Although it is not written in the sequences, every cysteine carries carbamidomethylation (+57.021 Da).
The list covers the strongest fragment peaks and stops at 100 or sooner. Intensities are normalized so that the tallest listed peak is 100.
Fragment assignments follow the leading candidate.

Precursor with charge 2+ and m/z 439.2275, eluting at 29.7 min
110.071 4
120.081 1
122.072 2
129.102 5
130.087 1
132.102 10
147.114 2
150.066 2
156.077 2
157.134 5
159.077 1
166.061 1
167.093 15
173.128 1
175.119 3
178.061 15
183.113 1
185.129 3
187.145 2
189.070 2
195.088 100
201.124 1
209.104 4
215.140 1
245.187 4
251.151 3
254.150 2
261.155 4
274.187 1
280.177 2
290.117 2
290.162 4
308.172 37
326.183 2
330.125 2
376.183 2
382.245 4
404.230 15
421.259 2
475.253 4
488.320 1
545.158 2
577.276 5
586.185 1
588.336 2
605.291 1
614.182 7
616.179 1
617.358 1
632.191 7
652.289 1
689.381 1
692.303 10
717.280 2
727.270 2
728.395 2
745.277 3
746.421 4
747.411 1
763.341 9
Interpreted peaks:
mz,ion
147.11,y1 +K
261.16,y2 +N
376.18,y3 +D
475.25,y4 +V
588.34,y5 +L
689.38,y6 +T
189.07,b2 +MG
290.12,b3 +T
129.10,y1-H2O
130.09,y1-NH3
728.40,y7-H2O
Candidates: {"MGTLVDNK": 0.90}
Mods: none
Chemical formula: C36H64N10O13S
Calculated monoisotopic mass: 876.4375 Da
Precursor mass error: +3.4 ppm
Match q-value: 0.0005
Species: Danio rerio
Termini: one end was not made by the enzyme

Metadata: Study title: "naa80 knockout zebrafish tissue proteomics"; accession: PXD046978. The biological material was derived from Danio rerio. Sample conditions: material: gut; genotype: wild type. The proteins were cleaved with trypsin. Mass spectrometer Orbitrap Exploris 480, fragmentation HCD.